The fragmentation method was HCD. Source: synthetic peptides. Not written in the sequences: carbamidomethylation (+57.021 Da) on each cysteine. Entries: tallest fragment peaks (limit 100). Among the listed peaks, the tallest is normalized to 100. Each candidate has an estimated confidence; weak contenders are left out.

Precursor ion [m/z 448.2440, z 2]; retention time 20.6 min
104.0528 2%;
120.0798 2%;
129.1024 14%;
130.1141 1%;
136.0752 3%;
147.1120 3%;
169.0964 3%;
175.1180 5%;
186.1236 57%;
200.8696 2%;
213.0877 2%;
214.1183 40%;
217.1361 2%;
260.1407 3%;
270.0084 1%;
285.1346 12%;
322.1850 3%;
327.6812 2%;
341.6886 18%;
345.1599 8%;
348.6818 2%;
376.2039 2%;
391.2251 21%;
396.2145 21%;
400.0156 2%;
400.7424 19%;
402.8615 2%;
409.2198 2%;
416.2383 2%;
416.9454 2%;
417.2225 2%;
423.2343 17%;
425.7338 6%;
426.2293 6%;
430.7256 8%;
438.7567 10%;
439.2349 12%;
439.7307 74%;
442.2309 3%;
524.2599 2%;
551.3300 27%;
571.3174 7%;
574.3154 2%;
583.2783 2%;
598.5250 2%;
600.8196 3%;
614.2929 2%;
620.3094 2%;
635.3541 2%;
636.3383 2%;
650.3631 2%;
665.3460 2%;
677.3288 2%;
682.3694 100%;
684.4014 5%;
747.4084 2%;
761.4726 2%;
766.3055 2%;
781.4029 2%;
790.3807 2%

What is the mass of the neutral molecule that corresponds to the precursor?
894.473 Da, which is the difference m/z − 1.00728 multiplied by 2.

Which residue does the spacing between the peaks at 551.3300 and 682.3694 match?
The peaks are 131.0394 apart, matching methionine (M) with residue mass 131.0405.

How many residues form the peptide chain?
Number of residues: 7.

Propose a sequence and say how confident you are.
NVMKTFR
Posterior probability: 0.99

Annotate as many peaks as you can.
682.3694 (y5+) | 439.7307 (p-NH3++) | 186.1236 (a2+) | 214.1183 (b2+) | 551.3300 (y4+) | 391.2251 (y6++) | 341.6886 (y5++) | 423.2343 (y3+) | 439.2349 (p-H2O++) | 345.1599 (b3+) | 175.1180 (y1+) | 260.1407 (internal MK) | 322.1850 (y2+) | 665.3460 (y5-NH3+) | 120.0798 (Imm-F) | 104.0528 (Imm-M)

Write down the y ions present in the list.
y1, y2, y3, y4, y5 and y6.

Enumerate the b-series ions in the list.
b2 and b3.

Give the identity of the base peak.
It is y5+ at m/z 682.3694: the last 5 residues (MKTFR), charge 1+.

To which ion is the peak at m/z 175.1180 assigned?
Peak at m/z 175.1180, assigned y1+: the last residue (R), charge 1+.